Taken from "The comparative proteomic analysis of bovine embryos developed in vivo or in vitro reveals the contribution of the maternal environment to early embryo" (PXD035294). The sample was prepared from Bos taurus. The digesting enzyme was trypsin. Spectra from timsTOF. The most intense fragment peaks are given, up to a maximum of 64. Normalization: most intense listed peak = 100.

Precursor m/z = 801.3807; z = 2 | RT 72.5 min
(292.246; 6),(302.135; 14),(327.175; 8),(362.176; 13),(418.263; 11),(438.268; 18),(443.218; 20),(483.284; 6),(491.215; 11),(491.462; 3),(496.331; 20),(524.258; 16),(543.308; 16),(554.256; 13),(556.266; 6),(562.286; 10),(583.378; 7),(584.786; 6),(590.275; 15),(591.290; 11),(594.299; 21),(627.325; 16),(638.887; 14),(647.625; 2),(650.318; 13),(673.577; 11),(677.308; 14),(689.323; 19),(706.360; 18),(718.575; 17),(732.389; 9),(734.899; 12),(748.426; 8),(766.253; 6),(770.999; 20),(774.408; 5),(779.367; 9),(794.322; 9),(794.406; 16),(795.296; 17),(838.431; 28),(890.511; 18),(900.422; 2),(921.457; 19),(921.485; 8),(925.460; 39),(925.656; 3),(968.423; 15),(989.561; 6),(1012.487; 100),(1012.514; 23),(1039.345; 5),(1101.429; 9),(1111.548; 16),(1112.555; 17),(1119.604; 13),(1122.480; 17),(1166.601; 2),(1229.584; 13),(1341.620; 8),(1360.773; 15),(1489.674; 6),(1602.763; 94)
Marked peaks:
internal-DVS: 302.135
y4: 418.263
b4: 491.215
a5: 562.286
b5: 590.275
b6: 677.308
y8: 838.431
y9: 925.460
b9: 968.423
y10: 1012.487
y11: 1111.548
y11 iso1: 1112.555
y13: 1341.620
Ranked matches: {"IFDDVSSGFSELASK": "99%"}
Mods: none | Chemical formula: C71H108N16O26 | Calculated monoisotopic mass: 1600.7621 Da | Mass error: -9.5 ppm | Matched intensity: 31% | Backbone bonds with an ion: 7 of 14 | Protein match: ADP-ribosylation factor GTPase-activating protein 1 (ARFGAP1, F1MI54) | Residues: 274-288 | Organism: Bos taurus | Precursor neutral mass: 1600.747 Da | Stretches of unproven order: I1-F2, G8-F9, S10-E11, L12-K15